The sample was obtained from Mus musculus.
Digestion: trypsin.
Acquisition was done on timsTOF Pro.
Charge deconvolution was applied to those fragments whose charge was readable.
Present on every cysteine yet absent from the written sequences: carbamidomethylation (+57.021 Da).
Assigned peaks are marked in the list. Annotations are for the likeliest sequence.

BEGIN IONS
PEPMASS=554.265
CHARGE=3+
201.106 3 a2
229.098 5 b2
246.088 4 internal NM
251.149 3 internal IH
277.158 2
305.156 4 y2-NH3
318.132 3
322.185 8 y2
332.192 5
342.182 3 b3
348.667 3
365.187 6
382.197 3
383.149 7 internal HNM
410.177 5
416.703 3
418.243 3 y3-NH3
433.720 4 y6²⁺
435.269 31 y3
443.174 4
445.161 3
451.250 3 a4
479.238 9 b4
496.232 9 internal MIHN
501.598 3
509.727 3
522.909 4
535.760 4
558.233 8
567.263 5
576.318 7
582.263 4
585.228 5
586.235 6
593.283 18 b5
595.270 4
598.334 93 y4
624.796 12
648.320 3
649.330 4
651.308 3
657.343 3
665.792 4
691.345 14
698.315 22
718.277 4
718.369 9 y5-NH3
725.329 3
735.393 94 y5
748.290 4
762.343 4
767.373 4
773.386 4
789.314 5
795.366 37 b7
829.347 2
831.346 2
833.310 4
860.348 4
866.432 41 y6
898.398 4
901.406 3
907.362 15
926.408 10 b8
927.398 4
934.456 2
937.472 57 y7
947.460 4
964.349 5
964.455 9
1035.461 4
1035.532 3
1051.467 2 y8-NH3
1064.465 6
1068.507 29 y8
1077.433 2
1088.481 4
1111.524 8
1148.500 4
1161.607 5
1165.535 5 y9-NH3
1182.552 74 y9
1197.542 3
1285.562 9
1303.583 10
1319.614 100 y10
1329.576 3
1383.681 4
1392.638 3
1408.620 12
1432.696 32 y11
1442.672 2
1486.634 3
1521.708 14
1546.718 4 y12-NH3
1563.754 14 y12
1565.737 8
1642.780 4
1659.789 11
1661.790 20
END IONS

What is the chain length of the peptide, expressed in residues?
Peptide length = 13 residues.

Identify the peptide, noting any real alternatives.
{"PMIHNMAMHYLFR": "confident"}

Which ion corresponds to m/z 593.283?
m/z 593.283 is b5: the first 5 residues (PMIHN), charge 1+.

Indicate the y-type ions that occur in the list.
y2, y3, y4, y5, y6, y7, y8, y9, y10, y11 and y12.